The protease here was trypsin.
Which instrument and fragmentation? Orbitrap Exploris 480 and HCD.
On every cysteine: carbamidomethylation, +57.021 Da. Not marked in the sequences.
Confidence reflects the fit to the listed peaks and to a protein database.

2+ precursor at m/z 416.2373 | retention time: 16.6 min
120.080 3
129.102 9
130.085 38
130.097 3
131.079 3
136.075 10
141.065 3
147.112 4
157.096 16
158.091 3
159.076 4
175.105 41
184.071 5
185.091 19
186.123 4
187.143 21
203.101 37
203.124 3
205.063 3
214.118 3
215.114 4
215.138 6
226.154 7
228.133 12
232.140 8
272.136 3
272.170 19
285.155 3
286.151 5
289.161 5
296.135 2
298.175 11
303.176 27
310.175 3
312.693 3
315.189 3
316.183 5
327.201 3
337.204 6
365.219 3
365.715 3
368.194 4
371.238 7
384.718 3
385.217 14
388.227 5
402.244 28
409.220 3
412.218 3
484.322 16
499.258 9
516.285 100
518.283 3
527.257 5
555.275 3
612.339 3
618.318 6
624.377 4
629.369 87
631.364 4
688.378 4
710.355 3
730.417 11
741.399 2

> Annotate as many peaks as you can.
232.14 -> y2; 303.18 -> y3; 402.24 -> y4; 516.29 -> y5; 629.37 -> y6; 315.19 -> y6^2; 730.42 -> y7; 365.72 -> y7^2; 203.10 -> b2; 316.18 -> b3; 158.09 -> y1-NH3; 215.11 -> y2-NH3; 286.15 -> y3-NH3; 385.22 -> y4-NH3; 499.26 -> y5-NH3; 612.34 -> y6-NH3; 185.09 -> b2-H2O; 298.18 -> b3-H2O; 412.22 -> b4-H2O; 175.11 -> a2; 186.12 -> int(NV-CO); 187.14 -> int(TI-CO); 214.12 -> int(NV); 215.14 -> int(TI); 228.13 -> int(IN); 285.16 -> int(NVA); 327.20 -> int(INV)

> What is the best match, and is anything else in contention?
TTINVAGR [99%]

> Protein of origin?
4Fe-4S ferredoxin-type domain-containing protein (cid-1, Q09409), residues 120 to 127.

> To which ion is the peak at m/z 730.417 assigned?
m/z 730.417 is assigned as y7, that is, the last 7 residues (TINVAGR), charge 1+.

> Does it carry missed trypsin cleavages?
Zero missed sites.

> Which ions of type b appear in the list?
b2 and b3.